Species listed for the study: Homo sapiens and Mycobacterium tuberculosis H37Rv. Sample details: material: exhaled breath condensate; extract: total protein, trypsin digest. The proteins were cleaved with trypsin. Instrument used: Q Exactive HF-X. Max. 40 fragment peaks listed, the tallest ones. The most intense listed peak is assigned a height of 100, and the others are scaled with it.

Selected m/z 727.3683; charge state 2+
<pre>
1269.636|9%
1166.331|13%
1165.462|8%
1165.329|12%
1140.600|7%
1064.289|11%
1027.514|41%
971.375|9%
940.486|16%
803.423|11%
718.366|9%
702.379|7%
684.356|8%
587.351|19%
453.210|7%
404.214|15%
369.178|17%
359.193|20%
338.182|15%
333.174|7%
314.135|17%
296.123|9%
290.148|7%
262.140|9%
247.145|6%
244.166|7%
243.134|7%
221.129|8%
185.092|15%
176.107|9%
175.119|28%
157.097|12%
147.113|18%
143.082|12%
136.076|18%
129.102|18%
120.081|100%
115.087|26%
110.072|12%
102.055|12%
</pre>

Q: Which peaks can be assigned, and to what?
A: imm. E = 102.06; imm. H = 110.07; a2 = 157.10; y1 = 175.12; b2 = 185.09; b3-H2O = 296.12; b3 = 314.14; internal LSH = 338.18; y5 = 587.35; y6 = 702.38; precursor-H2O^2 = 718.37; y7 = 803.42; y8 = 940.49; y9 = 1027.51; y10 = 1140.60; y11 = 1269.64

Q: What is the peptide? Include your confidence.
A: SPELSHTDGLIER (confidence 99%)

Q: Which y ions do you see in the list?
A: y1, y5, y6, y7, y8, y9, y10 and y11.